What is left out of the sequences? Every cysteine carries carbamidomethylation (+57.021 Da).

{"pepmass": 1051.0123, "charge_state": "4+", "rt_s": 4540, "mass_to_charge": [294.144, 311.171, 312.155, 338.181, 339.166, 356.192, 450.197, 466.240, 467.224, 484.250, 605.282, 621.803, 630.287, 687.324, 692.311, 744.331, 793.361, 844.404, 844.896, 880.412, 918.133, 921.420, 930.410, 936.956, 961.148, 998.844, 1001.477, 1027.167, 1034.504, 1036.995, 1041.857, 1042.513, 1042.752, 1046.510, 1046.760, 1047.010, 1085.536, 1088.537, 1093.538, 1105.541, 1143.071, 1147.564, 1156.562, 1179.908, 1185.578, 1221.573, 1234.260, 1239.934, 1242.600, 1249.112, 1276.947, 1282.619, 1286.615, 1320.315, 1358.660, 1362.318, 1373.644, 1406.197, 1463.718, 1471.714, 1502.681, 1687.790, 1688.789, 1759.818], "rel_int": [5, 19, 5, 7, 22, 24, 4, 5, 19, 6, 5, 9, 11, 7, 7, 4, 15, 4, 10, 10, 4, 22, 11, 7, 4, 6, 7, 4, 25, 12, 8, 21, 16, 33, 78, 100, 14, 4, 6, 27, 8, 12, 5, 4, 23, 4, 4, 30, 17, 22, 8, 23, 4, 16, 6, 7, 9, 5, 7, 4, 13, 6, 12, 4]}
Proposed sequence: QNIQYNWMELERVPDVLAELASVEMHAIQTSGNCVR (99%)
Modifications: only the fixed ones
Chemical formula: C180H286N52O58S3
Theoretical neutral mass: 4200.0191 Da
Precursor mass error: +0.2 ppm
Intensity explained: 86%
Cleavages seen: 27 of 35
Residues whose order the peaks leave open: Q1-N2, R12-V13, P14-D15, S22-V23, G32-R36
Explained peaks: y5 at 605.28 | y6 +S at 692.31 | y7 +T at 793.36 | y8 +Q at 921.42 | y9 +I at 1034.50 | y10 +A at 1105.54 | y11 +H at 1242.60 | y11++ at 621.80 | y12 +M at 1373.64 | y12++ at 687.32 | y13 +E at 1502.68 | y15 +SV at 1688.79 | y15++ at 844.90 | y16 +A at 1759.82 | y16++ at 880.41 | y17++ +L at 936.96 | y18++ +E at 1001.48 | y19++ +A at 1037.00 | y20++ +L at 1093.54 | y21++ +V at 1143.07 | y23++ +PD at 1249.11 | y25+++ +RV at 918.13 | y26+++ +E at 961.15 | y27+++ +L at 998.84 | y28+++ +E at 1041.86 | y29+++ +M at 1085.54 | y30+++ +W at 1147.56 | y31+++ +N at 1185.58 | y32+++ +Y at 1239.93 | y33+++ +Q at 1282.62 | y34+++ +I at 1320.32 | b3 +QNI at 356.19 | b4 +Q at 484.25 | b3-H2O at 338.18 | b3-NH3 at 339.17 | b4-H2O at 466.24 | b4-NH3 at 467.22 | b5-NH3 at 630.29 | b6-NH3 at 744.33 | b7-NH3 at 930.41 | b13-NH3 at 1687.79 | b13-NH3++ at 844.40 | b19-NH3++ at 1156.56 | b24-NH3++ at 1406.20 | b25-NH3++ at 1471.71 | parent-H2O++++ at 1046.51 | parent-NH3++++ at 1046.76 | internal VPD at 312.16 | parent-NH3++++ isotope at 1047.01

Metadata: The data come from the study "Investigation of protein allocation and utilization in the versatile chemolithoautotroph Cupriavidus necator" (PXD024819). The sample was prepared from Cupriavidus necator H16. Sample details: strain: H16 (DSM 428); genome: GCA_000009285.2; material: whole cells; setting: chemostat steady state; medium: minimal medium, ammonium limitation (fructose carbon source); dilution rate: 0.20 per hour. The protease here was trypsin. MS instrument: Q Exactive HF | fragmentation: HCD.